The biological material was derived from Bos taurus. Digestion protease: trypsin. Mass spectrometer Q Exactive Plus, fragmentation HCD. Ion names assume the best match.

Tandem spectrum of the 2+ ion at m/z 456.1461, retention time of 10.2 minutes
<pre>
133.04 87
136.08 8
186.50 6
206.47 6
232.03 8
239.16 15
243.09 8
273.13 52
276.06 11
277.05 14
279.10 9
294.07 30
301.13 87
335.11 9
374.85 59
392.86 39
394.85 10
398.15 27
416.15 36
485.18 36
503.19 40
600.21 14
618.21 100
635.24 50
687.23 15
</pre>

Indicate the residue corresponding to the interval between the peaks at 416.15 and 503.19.
Gap 87.04: serine (S), residue mass 87.03.

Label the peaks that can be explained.
y2 +C(+57.02)D = 294.07; b2 +HY = 301.13; b3 +D = 416.15; b4 +S = 503.19; b5 +D = 618.21; y2-H2O = 276.06; b3-H2O = 398.15; b4-H2O = 485.18; b4-H2O^2 = 243.09; b5-H2O = 600.21; a2 = 273.13; Imm-C(cam) = 133.04; Imm-Y = 136.08

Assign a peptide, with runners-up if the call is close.
HYDSDC(+57.02)D - fairly confident

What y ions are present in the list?
y2.

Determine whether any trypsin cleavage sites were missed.
The peptide contains none.

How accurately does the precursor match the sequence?
+1.5 ppm, based on a calculated m/z of 456.1454.

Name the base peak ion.
Peak m/z 618.21 -> b5: the first 5 residues (HYDSD), charge 1+.